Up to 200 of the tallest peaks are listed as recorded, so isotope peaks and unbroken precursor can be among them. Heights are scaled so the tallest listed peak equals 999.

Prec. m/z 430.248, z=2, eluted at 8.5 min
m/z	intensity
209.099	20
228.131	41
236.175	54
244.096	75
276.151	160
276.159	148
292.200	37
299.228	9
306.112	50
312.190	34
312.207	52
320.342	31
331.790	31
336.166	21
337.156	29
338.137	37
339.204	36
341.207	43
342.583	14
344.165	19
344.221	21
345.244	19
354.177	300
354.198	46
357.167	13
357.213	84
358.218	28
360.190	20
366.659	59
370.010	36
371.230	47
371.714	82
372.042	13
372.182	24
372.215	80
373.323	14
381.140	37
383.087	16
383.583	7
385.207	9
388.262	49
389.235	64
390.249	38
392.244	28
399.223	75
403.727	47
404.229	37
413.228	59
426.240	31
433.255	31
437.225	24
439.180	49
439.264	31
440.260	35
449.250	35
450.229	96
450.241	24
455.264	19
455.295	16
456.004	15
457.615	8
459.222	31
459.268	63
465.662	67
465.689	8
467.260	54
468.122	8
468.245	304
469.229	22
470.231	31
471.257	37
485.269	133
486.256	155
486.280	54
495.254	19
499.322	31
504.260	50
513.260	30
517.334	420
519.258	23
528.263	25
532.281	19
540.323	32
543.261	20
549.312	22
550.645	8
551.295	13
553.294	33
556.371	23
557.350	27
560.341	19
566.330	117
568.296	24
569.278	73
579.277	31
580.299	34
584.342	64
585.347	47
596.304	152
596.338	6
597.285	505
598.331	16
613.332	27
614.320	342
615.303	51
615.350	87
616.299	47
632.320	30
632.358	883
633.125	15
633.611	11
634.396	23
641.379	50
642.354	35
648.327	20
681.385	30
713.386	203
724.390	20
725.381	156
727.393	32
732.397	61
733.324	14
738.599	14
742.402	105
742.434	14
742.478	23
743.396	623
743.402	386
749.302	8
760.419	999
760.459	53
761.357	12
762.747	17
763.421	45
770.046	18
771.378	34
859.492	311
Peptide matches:
- VQDKLEK - 0.99
Modified residues: none
Elemental formula: C37H66N10O13
Bonds covered: 6 of 6
Protein match: GTPase Der (der, A0A0H3CA55)
Species: Caulobacter vibrioides
Observed mass: 858.481 Da
What each peak is: y2 276.159 | y3 389.235 | y4 517.334 | y5 632.358 | y6 760.419 | b2 228.131 | b4 471.257 | b5 584.342 | b6 713.386 | y3-18 371.230 | y4-18 499.322 | y6-18 742.402 | y6-17 743.396 | y6-18^2 371.714 | b5-18 566.330 | precursor 859.492 | internal DKL 357.213 | internal QDKL 485.269 | internal DKLE 486.256 | internal DKL+i 358.218 | b5+i 585.347

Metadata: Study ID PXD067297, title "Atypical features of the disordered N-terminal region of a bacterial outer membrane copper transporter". The sample was taken from Caulobacter vibrioides NA1000. Recorded for this sample: strain: NA1000; medium: PYE. Digested with trypsin. The experiment used timsTOF Pro as its mass spectrometer.